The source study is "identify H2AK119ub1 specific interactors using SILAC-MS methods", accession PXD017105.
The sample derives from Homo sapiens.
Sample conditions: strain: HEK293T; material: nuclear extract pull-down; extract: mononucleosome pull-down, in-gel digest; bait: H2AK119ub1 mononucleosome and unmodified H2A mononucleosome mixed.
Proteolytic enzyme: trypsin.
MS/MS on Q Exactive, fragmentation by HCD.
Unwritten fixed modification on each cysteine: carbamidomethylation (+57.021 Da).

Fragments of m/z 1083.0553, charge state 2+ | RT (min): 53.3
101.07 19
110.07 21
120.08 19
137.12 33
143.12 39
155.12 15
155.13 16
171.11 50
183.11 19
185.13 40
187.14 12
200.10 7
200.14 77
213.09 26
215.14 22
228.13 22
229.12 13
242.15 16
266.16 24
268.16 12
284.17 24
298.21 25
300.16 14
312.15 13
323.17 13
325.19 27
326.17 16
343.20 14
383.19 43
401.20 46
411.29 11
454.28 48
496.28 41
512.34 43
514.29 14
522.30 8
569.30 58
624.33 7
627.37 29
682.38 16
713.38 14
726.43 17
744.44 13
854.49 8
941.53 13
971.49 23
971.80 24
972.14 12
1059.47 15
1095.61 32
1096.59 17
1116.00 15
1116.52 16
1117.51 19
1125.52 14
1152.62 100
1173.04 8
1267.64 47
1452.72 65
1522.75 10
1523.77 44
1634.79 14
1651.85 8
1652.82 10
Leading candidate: AVETLQAGQDGPGSQVDTLLR[Label:13C(6)15N(4)] (confidence 0.99)
Chemical formula: C84[13C]6H151N23[15N]4O34; Explained intensity: 63%; Cleavages seen: 17 of 20; Protein match: FLYWCH-type zinc finger-containing protein 1 (FLYWCH1, Q4VC44); Organism: Homo sapiens
Explained peaks: y1+ at 185.13; y2+ at 298.21; y3+ at 411.29; y4+ at 512.34; y5+ at 627.37; y6+ at 726.43; y7+ at 854.49; y8+ at 941.53; y10+ at 1095.61; y11+ at 1152.62; y12+ at 1267.64; y14+ at 1452.72; y15+ at 1523.77; b2+ at 171.11; b3+ at 300.16; b4+ at 401.20; b5+ at 514.29; b7+ at 713.38; y16-NH3+ at 1634.79; b4-H2O+ at 383.19; b5-H2O+ at 496.28; b6-H2O+ at 624.33; a2+ at 143.12; internal-TL-CO at 187.14; internal-QA at 200.10; internal-QV-CO at 200.14; internal-TL at 215.14; internal-QV at 228.13; internal-VE at 229.12; internal-LQ at 242.15; internal-TLQ-H2O at 325.19; internal-TLQ at 343.20; immonium Q at 101.07